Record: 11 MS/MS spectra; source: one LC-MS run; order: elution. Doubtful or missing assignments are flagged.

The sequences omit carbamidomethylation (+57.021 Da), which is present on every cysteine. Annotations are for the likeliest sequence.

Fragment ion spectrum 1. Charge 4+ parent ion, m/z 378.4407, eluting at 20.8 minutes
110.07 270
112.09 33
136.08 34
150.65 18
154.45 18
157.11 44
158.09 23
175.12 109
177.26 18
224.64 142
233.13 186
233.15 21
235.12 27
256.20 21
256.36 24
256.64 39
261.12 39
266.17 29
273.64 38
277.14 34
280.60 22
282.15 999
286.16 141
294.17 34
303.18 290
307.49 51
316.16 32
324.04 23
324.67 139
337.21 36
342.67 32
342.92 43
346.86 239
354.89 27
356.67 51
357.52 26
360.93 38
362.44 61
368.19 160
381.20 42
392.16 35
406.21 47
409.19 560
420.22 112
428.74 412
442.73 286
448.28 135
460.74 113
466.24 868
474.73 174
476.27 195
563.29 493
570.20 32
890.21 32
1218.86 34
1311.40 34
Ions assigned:
175.12 → y1 +R
303.18 → y2 +Q
466.24 → y3 +Y
563.29 → y4 +P
282.15 → y4++
368.19 → y8+++
294.17 → b2 +RH
409.19 → b3 +D
356.67 → b5++ +M(ox)R
406.21 → b6++ +V
474.73 → b7++ +H
157.11 → y1-H2O
158.09 → y1-NH3
273.64 → y4-NH3++
277.14 → b2-NH3
392.16 → b3-NH3
266.17 → a2
381.20 → a3
362.44 → parent-CH4SO++++
233.13 → internal PY-CO
235.12 → internal HP
261.12 → internal PY
110.07 → Imm-H
112.09 → Imm-R-NH3
136.08 → Imm-Y
Proposed sequence: RHDM(ox)RVHPYQR, high
Molecular formula: C63H99N25O17S | Mass error: -2.3 ppm | Share of listed intensity explained: 65% | Protein match: KH domain-containing RNA-binding protein QKI (QKI, Q96PU8)

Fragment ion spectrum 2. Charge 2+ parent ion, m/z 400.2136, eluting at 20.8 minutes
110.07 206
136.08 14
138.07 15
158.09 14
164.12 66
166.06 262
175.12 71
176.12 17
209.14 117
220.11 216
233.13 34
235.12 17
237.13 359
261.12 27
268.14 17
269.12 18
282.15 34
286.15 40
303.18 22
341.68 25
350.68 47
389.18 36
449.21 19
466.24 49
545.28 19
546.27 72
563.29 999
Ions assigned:
175.12 → y1 +R
303.18 → y2 +Q
466.24 → y3 +Y
563.29 → y4 +P
282.15 → y4++
350.68 → y5++ +H
237.13 → b2 +VH
158.09 → y1-NH3
286.15 → y2-NH3
449.21 → y3-NH3
545.28 → y4-H2O
546.27 → y4-NH3
209.14 → a2
233.13 → internal PY-CO
235.12 → internal HP
261.12 → internal PY
389.18 → internal PYQ
110.07 → Imm-H
136.08 → Imm-Y
Proposed sequence: VHPYQR, high
Molecular formula: C36H54N12O9 | Mass error: -1.3 ppm | Share of listed intensity explained: 78% | Protein match: KH domain-containing RNA-binding protein QKI (QKI, Q96PU8)

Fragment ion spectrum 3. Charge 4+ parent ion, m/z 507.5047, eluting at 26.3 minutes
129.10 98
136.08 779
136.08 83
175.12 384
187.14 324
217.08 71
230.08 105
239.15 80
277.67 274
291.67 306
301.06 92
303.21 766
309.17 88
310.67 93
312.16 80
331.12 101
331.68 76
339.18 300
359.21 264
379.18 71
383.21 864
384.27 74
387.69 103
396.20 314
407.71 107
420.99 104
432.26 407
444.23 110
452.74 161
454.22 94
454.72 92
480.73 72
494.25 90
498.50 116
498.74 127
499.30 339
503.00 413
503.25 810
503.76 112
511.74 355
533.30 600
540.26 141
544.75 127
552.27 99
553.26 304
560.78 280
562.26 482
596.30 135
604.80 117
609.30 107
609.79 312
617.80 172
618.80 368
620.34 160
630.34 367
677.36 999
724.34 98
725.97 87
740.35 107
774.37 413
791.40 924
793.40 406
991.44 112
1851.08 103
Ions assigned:
175.12 → y1 +R
303.21 → y2 +K
432.26 → y3 +E
533.30 → y4 +T
620.34 → y5 +S
310.67 → y5++
677.36 → y6 +G
339.18 → y6++
791.40 → y7 +N
396.20 → y7++
452.74 → y8++ +L
560.78 → y10++ +DT
617.80 → y11++ +N
384.27 → b3 +VRK
499.30 → b4 +D
630.34 → b5 +M
793.40 → b6 +Y
454.22 → b7++ +N
511.74 → b8++ +D
562.26 → b9++ +T
618.80 → b10++ +L
774.37 → y7-NH3
387.69 → y7-NH3++
444.23 → y8-NH3++
552.27 → y10-NH3++
609.30 → y11-NH3++
239.15 → b2-NH3
553.26 → b9-H2O++
609.79 → b10-H2O++
503.00 → parent-H2O++++
503.25 → parent-NH3++++
217.08 → internal DT
230.08 → internal ND
331.12 → internal NDT
136.08 → Imm-Y
Proposed sequence: VRKDMYNDTLNGSTEKR, high
Molecular formula: C83H139N27O30S | Mass error: -0.2 ppm | Share of listed intensity explained: 73% | Protein match: KH domain-containing RNA-binding protein QKI (QKI, Q96PU8)

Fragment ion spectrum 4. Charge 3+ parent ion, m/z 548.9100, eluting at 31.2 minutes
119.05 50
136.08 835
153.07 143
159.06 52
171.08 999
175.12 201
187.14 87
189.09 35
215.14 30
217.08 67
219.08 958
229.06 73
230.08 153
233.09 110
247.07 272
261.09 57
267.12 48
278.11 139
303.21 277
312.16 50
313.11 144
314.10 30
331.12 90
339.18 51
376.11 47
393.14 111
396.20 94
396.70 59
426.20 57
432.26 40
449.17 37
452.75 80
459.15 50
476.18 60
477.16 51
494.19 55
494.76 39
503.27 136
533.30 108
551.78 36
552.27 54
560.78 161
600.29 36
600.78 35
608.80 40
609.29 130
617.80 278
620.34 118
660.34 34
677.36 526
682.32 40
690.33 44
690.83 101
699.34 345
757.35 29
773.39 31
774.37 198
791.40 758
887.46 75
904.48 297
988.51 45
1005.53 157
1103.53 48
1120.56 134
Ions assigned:
175.12 → y1 +R
303.21 → y2 +K
432.26 → y3 +E
533.30 → y4 +T
620.34 → y5 +S
677.36 → y6 +G
339.18 → y6++
791.40 → y7 +N
396.20 → y7++
904.48 → y8 +L
452.75 → y8++
1005.53 → y9 +T
503.27 → y9++
1120.56 → y10 +D
560.78 → y10++
617.80 → y11++ +N
699.34 → y12++ +Y
247.07 → b2 +DM
773.39 → y7-H2O
774.37 → y7-NH3
887.46 → y8-NH3
988.51 → y9-NH3
494.76 → y9-NH3++
1103.53 → y10-NH3
551.78 → y10-H2O++
552.27 → y10-NH3++
608.80 → y11-H2O++
609.29 → y11-NH3++
690.33 → y12-H2O++
690.83 → y12-NH3++
229.06 → b2-H2O
219.08 → a2
171.08 → internal ST-H2O
187.14 → internal TL-CO
189.09 → internal ST
215.14 → internal TL
217.08 → internal DT
230.08 → internal ND
278.11 → internal YN
313.11 → internal NDT-H2O
331.12 → internal NDT
393.14 → internal YND
494.19 → internal YNDT
136.08 → Imm-Y
Proposed sequence: DMYNDTLNGSTEKR as its M+1 isotope, medium; else DMYN(deam)DTLNGSTEKR, very low
Deamidation and a 13C precursor both add about 1 Da.
Protein match: KH domain-containing RNA-binding protein QKI (QKI, Q96PU8)

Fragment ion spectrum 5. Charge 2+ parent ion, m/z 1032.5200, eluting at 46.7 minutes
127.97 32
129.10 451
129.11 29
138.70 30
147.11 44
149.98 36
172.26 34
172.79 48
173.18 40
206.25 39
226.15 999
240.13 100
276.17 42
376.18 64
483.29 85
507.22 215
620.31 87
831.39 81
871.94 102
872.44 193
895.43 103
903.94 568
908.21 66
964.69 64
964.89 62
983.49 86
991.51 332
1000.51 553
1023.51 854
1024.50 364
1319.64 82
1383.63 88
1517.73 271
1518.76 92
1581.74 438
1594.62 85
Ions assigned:
147.11 → y1 +K
376.18 → y3 +ND
507.22 → y4 +M
620.31 → y5 +L
1383.63 → y11
1581.74 → y13 +PT
903.94 → y15++ +PK
483.29 → b4
129.10 → y1-H2O
1517.73 → y13-CH4SO
871.94 → y15-CH4SO++
895.43 → y15-NH3++
240.13 → b2-H2O
1000.51 → parent-CH4SO++
1023.51 → parent-H2O++
872.44 → y15-CH4SO++ 13C
Proposed sequence: EKPKPTPDYLM(ox)QLMNDK, fairly high
Molecular formula: C90H146N22O29S2 | Mass error: +9.1 ppm | Share of listed intensity explained: 61% | Protein match: KH domain-containing RNA-binding protein QKI (QKI, Q96PU8)

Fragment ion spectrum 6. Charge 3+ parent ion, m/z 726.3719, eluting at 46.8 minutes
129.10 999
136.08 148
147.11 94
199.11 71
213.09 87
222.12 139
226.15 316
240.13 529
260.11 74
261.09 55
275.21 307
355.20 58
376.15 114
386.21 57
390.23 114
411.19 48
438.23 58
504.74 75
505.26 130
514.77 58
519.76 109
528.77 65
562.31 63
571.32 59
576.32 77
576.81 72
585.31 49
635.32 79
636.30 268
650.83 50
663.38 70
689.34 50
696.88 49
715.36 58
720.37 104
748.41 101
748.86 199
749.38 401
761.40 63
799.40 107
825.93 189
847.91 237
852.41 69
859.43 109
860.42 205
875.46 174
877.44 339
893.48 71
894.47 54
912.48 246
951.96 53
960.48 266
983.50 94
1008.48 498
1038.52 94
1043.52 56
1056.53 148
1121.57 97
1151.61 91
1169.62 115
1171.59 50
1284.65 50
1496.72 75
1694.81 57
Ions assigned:
147.11 → y1 +K
275.21 → y2 +K
390.23 → y3 +D
505.26 → y4 +N(deam)
636.30 → y5 +M
749.38 → y6 +L
877.44 → y7 +Q
1008.48 → y8 +M
504.74 → y8++
1121.57 → y9 +L
1284.65 → y10 +Y
1496.72 → y12 +PD
748.86 → y12++
1694.81 → y14 +PT
847.91 → y14++
960.48 → y16++ +PK
355.20 → b3 +EKP
893.48 → b8
1056.53 → b9 +Y
528.77 → b9++
1169.62 → b10 +L
585.31 → b10++
650.83 → b11++ +M
951.96 → b16++
129.10 → y1-H2O
859.43 → y7-H2O
860.42 → y7-NH3
240.13 → b2-H2O
663.38 → b6-H2O
875.46 → b8-H2O
438.23 → b8-H2O++
1038.52 → b9-H2O
519.76 → b9-H2O++
1151.61 → b10-H2O
576.32 → b10-H2O++
576.81 → b10-NH3++
720.37 → parent-H2O+++
199.11 → internal PT
213.09 → internal PD
226.15 → internal KP
260.11 → internal MQ
376.15 → internal PDY
411.19 → internal PTPD
136.08 → Imm-Y
Proposed sequence: EKPKPTPDYLMQLMN(deam)DKK, high
Molecular formula: C96H157N23O30S2 | Mass error: +1.4 ppm | Share of listed intensity explained: 81% | Protein match: KH domain-containing RNA-binding protein QKI (QKI, Q96PU8)

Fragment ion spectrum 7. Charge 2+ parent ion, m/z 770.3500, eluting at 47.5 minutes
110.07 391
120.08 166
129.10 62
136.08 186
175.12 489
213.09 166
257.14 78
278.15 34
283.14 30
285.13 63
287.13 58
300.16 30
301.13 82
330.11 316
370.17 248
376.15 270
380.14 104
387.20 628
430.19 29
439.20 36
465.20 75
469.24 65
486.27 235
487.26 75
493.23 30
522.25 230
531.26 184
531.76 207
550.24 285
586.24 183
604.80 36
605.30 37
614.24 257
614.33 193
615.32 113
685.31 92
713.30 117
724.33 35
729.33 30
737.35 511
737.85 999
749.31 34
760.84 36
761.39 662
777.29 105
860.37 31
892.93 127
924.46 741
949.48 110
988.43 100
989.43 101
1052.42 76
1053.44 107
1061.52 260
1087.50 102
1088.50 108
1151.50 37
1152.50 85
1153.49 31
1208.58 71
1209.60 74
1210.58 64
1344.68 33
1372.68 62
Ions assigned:
175.12 → y1 +R
387.20 → y3 +PD
486.27 → y4 +V
614.33 → y5 +Q
761.39 → y6 +F
924.46 → y7 +Y
1061.52 → y8 +H
531.26 → y8++
1208.58 → y9 +F
604.80 → y9++
370.17 → y3-NH3
469.24 → y4-NH3
213.09 → internal PD
257.14 → internal FH-CO
285.13 → internal FH
301.13 → internal HY
439.20 → internal YFQ
110.07 → Imm-H
120.08 → Imm-F
136.08 → Imm-Y
531.76 → y8++ 13C
605.30 → y9++ 13C
Proposed sequence: Q(deam)AMFHYFQVPDR, low; else QAMFHYFQVPDR as its M+1 isotope, very low
Deamidation and a 13C precursor both add about 1 Da.
Protein match: N-acetyl-D-glucosamine kinase (NAGK, Q9UJ70)

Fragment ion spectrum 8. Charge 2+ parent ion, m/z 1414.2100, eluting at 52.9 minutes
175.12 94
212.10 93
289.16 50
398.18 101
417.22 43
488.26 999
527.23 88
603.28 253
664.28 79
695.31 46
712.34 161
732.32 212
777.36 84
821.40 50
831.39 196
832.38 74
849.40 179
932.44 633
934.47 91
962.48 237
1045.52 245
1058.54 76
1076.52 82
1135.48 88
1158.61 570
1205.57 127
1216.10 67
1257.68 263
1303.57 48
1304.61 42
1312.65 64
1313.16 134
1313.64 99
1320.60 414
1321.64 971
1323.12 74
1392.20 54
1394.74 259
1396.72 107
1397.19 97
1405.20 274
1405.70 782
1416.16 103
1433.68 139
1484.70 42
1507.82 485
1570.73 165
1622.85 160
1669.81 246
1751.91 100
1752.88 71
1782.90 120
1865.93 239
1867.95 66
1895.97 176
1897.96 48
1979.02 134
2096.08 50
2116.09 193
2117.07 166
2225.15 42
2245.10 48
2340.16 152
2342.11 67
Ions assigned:
175.12 → y1 +R
289.16 → y2 +N
417.22 → y3 +Q
488.26 → y4 +A
603.28 → y5 +D
732.32 → y6 +E
831.39 → y7 +V
932.44 → y8 +T
1045.52 → y9 +I
1158.61 → y10 +L
1257.68 → y11 +V
1394.74 → y12 +H
1507.82 → y13 +L
1622.85 → y14 +D
1751.91 → y15 +E
1865.93 → y16 +N
1979.02 → y17 +L
2116.09 → y18 +H
1058.54 → y18++
2245.10 → y19 +E
1216.10 → y20++ +W
1321.64 → y22++ +PN
712.34 → b6
849.40 → b7 +H
962.48 → b8 +L
1076.52 → b9 +N
1205.57 → b10 +E
1320.60 → b11 +D
1433.68 → b12 +L
1570.73 → b13 +H
1669.81 → b14 +V
1782.90 → b15 +L
1895.97 → b16 +I
2096.08 → b18 +TV
2225.15 → b19 +E
2340.16 → b20 +D
1312.65 → y22-H2O++
695.31 → b6-NH3
832.38 → b7-NH3
1303.57 → b11-NH3
777.36 → b13-NH3++
821.40 → a7
1405.20 → parent-H2O++
1405.70 → parent-NH3++
212.10 → internal PN
398.18 → internal PNW
527.23 → internal PNWE
664.28 → internal PNWEH
1313.16 → y22-H2O++ 13C
Proposed sequence: GKPNWEHLNEDLHVLITVEDAQNR, high
Molecular formula: C123H191N37O40 | Mass error: +0.2 ppm | Share of listed intensity explained: 90% | Protein match: KH domain-containing RNA-binding protein QKI (QKI, Q96PU8)

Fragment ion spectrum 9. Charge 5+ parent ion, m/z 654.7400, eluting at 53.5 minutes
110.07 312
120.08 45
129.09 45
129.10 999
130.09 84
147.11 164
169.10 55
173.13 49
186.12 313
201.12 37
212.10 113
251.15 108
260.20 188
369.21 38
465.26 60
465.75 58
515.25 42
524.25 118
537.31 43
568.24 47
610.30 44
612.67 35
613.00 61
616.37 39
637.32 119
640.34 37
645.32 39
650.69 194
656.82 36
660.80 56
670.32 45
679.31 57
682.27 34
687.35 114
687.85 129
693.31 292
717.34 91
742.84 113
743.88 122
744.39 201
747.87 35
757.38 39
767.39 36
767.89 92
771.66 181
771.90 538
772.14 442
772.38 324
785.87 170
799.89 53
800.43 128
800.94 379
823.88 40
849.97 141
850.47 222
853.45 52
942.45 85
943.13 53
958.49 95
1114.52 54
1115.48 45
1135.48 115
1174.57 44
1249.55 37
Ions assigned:
147.11 → y1 +K
260.20 → y2 +I
616.37 → y5 +RAE
465.75 → y8++ +AQN(deam)
1174.57 → y10 +ED
637.32 → y11++ +V
687.85 → y12++ +T
744.39 → y13++ +I
800.94 → y14++ +L
850.47 → y15++ +V
613.00 → y16+++ +H
650.69 → y17+++ +L
853.45 → y22+++
958.49 → y24+++ +WE
186.12 → b2 +GK
660.80 → b11++
717.34 → b12++ +L
785.87 → b13++ +H
524.25 → b13+++
129.10 → y1-H2O
130.09 → y1-NH3
169.10 → b2-NH3
110.07 → Imm-H
Proposed sequence: GKPNWEHLNEDLHVLITVEDAQN(deam)RAEIK, medium; else GKPNWEHLNEDLHVLITVEDAQ(deam)NRAEIK, very low
Same sequence; the site is what is uncertain.
Protein match: KH domain-containing RNA-binding protein QKI (QKI, Q96PU8)

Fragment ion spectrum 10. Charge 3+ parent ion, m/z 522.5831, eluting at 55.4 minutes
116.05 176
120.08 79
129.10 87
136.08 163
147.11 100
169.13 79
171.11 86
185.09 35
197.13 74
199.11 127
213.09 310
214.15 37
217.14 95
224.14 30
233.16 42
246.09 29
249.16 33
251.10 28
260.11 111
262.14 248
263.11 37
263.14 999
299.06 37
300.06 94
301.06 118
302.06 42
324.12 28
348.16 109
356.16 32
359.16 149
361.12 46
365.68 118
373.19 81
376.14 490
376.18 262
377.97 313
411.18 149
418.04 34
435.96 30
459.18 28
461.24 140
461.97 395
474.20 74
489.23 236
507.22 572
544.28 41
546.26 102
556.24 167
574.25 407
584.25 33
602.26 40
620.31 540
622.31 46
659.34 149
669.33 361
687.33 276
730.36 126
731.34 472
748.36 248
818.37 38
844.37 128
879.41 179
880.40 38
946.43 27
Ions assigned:
147.11 → y1 +K
262.14 → y2 +D
376.18 → y3 +N
507.22 → y4 +M
620.31 → y5 +L
748.36 → y6 +Q
879.41 → y7 +M
199.11 → b2 +PT
411.18 → b4 +PD
574.25 → b5 +Y
687.33 → b6 +L
818.37 → b7 +M
946.43 → b8 +Q
129.10 → y1-H2O
359.16 → y3-NH3
730.36 → y6-H2O
731.34 → y6-NH3
365.68 → y6-H2O++
556.24 → b5-H2O
669.33 → b6-H2O
171.11 → a2
546.26 → a5
659.34 → a6
185.09 → internal PD-CO
213.09 → internal PD
246.09 → internal MN
260.11 → internal MQ
361.12 → internal MND
373.19 → internal LMQ
474.20 → internal LMND
489.23 → internal PDYL
136.08 → Imm-Y
Proposed sequence: PTPDYLMQLMNDK, high
Molecular formula: C68H108N16O22S2 | Mass error: +0.6 ppm | Share of listed intensity explained: 61% | Protein match: KH domain-containing RNA-binding protein QKI (QKI, Q96PU8)

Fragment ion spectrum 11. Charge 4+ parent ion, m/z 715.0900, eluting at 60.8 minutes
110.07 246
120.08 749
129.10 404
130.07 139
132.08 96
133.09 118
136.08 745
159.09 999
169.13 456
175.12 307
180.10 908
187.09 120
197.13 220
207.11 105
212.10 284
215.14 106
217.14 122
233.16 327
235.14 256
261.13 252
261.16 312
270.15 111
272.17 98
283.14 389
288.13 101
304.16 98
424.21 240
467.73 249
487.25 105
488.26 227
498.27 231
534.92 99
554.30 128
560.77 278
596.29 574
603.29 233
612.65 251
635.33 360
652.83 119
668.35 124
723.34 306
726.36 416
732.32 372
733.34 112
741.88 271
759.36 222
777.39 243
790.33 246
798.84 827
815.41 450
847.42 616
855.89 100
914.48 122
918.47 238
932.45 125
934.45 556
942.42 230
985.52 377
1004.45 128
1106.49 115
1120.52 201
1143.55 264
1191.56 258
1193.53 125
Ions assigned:
175.12 → y1 +R
498.27 → y4 +SHV
635.33 → y5 +H
847.42 → y7 +PD
424.21 → y7++
283.14 → y7+++
934.45 → y8 +S
467.73 → y8++
1120.52 → y9 +W
560.77 → y9++
1191.56 → y10 +A
596.29 → y10++
652.83 → y11++ +I
726.36 → y12++ +F
733.34 → y6-NH3
233.16 → internal IF-CO
261.16 → internal IF
110.07 → Imm-H
120.08 → Imm-F
136.08 → Imm-Y
159.09 → Imm-W
Proposed sequence: LDSQN(deam)AQGYEWIFIAWSPDHSHVR, very low; else LDSQNAQ(deam)GYEWIFIAWSPDHSHVR, very low; else LDSQ(deam)NAQGYEWIFIAWSPDHSHVR, very low; else LDSQNAQGYEWIFIAWSPDHSHVR as its M+1 isotope, very low
Protein match: Twinfilin-1 (TWF1, Q12792)

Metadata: Organism of origin: Homo sapiens. The protease used was trypsin. The spectra were recorded with HCD fragmentation.